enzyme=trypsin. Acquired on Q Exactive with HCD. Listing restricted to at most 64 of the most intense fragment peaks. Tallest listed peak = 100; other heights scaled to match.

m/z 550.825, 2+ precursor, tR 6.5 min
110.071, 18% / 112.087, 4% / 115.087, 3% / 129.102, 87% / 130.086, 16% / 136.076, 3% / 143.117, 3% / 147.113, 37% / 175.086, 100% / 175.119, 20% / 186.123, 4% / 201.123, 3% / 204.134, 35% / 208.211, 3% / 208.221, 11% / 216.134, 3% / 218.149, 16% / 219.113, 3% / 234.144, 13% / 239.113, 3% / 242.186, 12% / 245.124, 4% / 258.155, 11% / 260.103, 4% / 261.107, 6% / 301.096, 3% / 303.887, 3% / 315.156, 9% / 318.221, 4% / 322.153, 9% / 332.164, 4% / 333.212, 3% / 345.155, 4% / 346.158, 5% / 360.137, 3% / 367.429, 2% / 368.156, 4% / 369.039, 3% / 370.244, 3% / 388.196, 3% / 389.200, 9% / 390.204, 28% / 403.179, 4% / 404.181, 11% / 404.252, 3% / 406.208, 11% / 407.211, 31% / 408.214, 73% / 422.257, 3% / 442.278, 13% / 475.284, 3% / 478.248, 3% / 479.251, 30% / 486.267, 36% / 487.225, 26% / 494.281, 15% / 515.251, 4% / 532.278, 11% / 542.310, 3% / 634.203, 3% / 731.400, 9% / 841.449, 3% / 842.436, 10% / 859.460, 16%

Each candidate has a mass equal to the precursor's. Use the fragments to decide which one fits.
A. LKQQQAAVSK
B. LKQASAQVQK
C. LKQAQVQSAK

It's A: LKQQQAAVSK. b and y ions matched: 10 for A, 6 for B and 7 for C.

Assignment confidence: very high, 99%
Identified fragments:
y1-H2O: 129.102
y1: 147.113
y8: 859.460
y1-NH3: 130.086
y9^2: 494.281
y2: 234.144
b2: 242.186
y8-NH3: 842.436
y7: 731.400
y8-H2O: 841.449
y5: 475.284
parent-NH3^2: 542.310
y4: 404.252
b3: 370.244
y3: 333.212
y2-H2O: 216.134